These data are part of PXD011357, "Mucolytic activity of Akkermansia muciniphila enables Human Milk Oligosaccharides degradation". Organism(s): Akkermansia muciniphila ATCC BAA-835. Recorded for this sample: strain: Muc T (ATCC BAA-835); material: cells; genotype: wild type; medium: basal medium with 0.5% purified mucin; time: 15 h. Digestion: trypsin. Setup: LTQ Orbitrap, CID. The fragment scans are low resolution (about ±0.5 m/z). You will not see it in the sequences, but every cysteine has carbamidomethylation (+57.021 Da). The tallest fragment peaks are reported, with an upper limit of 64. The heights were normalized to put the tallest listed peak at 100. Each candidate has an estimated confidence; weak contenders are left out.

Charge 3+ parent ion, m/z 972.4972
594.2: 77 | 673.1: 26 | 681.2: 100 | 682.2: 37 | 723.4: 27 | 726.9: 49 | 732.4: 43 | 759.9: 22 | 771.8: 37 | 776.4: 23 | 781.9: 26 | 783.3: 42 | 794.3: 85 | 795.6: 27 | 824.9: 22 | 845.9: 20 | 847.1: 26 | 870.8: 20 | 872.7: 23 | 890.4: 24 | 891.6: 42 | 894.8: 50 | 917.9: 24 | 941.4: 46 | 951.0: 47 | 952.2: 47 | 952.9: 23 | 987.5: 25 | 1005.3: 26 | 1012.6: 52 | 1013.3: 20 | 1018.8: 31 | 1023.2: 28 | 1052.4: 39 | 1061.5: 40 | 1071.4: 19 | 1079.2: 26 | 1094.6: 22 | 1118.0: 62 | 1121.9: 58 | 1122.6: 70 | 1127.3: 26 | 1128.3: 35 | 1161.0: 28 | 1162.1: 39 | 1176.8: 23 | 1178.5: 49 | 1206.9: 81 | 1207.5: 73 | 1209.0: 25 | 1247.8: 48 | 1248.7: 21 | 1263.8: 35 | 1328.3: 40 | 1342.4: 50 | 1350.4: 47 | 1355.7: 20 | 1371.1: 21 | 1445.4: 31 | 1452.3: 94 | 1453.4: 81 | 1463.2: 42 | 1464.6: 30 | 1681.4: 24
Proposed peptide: YPELGISLDFSKLPLDDAFLSSM(ox)QGR
Confidence in the match: 0.90
Mods: oxidation on M23
Chemical formula: C131H203N31O42S
Monoisotopic mass: 2914.4423 Da
Matched intensity: 45%
Bonds covered: 16 of 25
Protein's organism: Akkermansia muciniphila
Observed mass: 2914.470 Da
Stretches of unproven order: Y1-P2, S7-K12, L15-D16, S22-Q24
Identified fragments:
y5 594.2
y6 681.2
y7 794.3
y8 941.4
y9 1012.6
y12 1355.7
y13 2+ 726.9
y14 2+ 783.3
y20 2+ 1122.6
y21 2+ 1178.5
y22 2+ 1206.9
y23 2+ 1263.8
y24 2+ 1328.3
b13 2+ 732.4
b16 2+ 894.8
b17 2+ 952.9
b19 2+ 1061.5
b20 2+ 1118.0
b21 2+ 1162.1
b24 2+ 1342.4
b25 2+ 1371.1
b13-H2O 2+ 723.4
y6 M+1 682.2